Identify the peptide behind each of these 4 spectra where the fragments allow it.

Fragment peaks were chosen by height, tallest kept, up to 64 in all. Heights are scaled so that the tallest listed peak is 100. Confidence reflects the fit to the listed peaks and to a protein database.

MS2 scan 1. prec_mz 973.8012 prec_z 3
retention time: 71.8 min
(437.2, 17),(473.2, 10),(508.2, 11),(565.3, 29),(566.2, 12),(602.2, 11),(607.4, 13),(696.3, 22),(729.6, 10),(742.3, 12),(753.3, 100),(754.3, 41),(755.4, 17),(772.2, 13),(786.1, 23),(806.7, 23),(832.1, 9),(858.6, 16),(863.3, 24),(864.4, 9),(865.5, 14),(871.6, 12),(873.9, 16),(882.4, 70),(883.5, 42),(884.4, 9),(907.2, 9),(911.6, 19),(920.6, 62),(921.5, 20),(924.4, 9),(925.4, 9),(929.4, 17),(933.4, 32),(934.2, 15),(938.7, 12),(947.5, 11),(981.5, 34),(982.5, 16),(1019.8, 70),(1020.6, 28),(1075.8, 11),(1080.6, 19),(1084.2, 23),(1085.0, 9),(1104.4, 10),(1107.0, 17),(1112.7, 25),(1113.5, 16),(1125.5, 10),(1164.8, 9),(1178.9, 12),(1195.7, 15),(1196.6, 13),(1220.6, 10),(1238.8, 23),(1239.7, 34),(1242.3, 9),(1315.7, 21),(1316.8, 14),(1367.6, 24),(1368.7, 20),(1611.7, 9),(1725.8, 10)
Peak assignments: y3 at 437.2, y4 at 565.3, y5 at 696.3, y6 at 753.3, y7 at 882.4, y8 at 981.5, y9 at 1080.6, y10 at 1195.7, b11 at 1125.5, b12 at 1238.8, b13 at 1367.6, b15 at 1611.7, b15(2+) at 806.7, b16(2+) at 863.3, b17(2+) at 920.6, b19(2+) at 1019.8, b20(2+) at 1084.2, b21(2+) at 1112.7, b23(2+) at 1242.3, b24(2+) at 1315.7, b5-H2O at 508.2, b6-H2O at 607.4, b12-H2O at 1220.6, b17-H2O(2+) at 911.6, y4 M+1 at 566.2, y6 M+1 at 754.3, y8 M+1 at 982.5, y10 M+1 at 1196.6, b13 M+1 at 1368.7
First choice: (+26.02)-EGVITVEEGKGLEDELDVVEGMQFDR 0.85
Error: -1.3 ppm
Share of listed intensity explained: 60%
Order not fixed by the main ion series: E1-G11, D14-E15, D25-R26

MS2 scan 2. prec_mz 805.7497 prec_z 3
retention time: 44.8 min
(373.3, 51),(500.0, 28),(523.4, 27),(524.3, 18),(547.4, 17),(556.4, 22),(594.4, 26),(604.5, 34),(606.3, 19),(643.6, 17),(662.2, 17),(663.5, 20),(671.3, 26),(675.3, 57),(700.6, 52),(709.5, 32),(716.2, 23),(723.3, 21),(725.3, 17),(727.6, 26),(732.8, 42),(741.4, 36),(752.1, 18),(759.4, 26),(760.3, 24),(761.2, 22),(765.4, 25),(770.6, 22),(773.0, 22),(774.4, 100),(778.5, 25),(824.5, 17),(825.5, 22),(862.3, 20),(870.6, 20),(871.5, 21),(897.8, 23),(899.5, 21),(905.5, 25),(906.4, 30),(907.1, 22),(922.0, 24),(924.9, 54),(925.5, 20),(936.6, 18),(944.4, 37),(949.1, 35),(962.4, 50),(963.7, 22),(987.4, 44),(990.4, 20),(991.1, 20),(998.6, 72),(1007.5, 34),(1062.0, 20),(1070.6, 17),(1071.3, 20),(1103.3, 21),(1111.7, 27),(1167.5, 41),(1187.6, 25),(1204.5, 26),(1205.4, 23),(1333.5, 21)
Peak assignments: y5 at 604.5, y6 at 675.3, y8 at 905.5, y9 at 962.4, y14(2+) at 709.5, b8 at 899.5, b9 at 998.6, b9(2+) at 500.0, b10 at 1111.7, b10(2+) at 556.4, b12(2+) at 663.5, b14(2+) at 727.6, b18(2+) at 906.4, b21(2+) at 1070.6, y3-NH3 at 373.3, y12-H2O at 1187.6
First choice: VVIDKENTVIVDGAGTEAS(+27.99)VNTR 0.75; alternatively VVIDKENTVIVDGAGTEASVNT(+27.99)R 0.10
The fragments leave the site open.

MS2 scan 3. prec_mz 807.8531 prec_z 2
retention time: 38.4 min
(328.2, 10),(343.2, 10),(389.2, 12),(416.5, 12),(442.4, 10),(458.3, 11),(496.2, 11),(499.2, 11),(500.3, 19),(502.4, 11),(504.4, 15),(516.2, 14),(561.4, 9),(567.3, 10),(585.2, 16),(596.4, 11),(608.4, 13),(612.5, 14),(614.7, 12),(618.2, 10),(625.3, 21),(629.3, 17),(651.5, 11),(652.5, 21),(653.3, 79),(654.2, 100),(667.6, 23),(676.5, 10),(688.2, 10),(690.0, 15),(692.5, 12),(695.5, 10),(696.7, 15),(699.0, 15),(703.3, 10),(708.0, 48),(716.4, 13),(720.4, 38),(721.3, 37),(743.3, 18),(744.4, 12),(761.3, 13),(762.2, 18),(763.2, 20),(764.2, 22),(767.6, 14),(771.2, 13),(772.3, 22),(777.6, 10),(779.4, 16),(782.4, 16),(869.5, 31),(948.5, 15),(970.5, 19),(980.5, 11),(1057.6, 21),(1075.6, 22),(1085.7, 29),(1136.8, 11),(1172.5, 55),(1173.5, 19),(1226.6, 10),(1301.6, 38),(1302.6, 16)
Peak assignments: y3 at 389.2, y4 at 504.4, y6 at 782.4, y7 at 869.5, y8 at 970.5, y9 at 1057.6, y10 at 1172.5, y11 at 1301.6, y11(2+) at 651.5, y12(2+) at 708.0, b9 at 948.5, b11 at 1226.6, y10 M+1 at 1173.5, y11 M+1 at 1302.6
First choice: AEIES(+27.99)STSDYDIEK 0.50; alternatively AEIESS(+27.99)TSDYDIEK 0.35; alternatively AEIESST(+27.99)SDYDIEK 0.05
The fragments leave the site open.

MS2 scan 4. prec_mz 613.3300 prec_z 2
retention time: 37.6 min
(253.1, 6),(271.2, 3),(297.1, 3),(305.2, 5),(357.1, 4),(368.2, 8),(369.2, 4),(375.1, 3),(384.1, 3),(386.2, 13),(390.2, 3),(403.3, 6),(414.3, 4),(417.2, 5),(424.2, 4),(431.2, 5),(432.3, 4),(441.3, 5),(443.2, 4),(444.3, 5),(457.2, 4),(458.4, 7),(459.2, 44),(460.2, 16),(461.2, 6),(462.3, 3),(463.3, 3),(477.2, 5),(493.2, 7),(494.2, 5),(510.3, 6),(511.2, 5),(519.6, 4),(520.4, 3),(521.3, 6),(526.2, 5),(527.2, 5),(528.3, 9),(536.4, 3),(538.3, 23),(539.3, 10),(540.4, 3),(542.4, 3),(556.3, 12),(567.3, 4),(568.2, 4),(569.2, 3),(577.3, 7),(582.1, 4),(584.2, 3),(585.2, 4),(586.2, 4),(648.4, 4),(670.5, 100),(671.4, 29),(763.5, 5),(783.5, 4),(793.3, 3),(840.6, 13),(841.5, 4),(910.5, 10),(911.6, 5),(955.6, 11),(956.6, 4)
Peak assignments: y3 at 403.3, y6 at 670.5, y7 at 783.5, y8 at 840.6, y9 at 955.6, b2 at 271.2, b3 at 386.2, b4 at 443.2, b5 at 556.3, b2-H2O at 253.1, b3-H2O at 368.2, b5-H2O at 538.3, a5 at 528.3, y6 M+1 at 671.4, y8 M+1 at 841.5, y9 M+1 at 956.6
First choice: (+27.99)-NKDGIPAVVER 0.85
Elemental formula: C52H88N16O18
Error: -0.7 ppm
Share of listed intensity explained: 48%
Order not fixed by the main ion series: N1-K2, P6-V8, V9-R11

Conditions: Enzyme used for proteolysis: trypsin. Data acquired on LTQ Orbitrap XL ETD. MS2 resolution: low (0.5 m/z tolerance).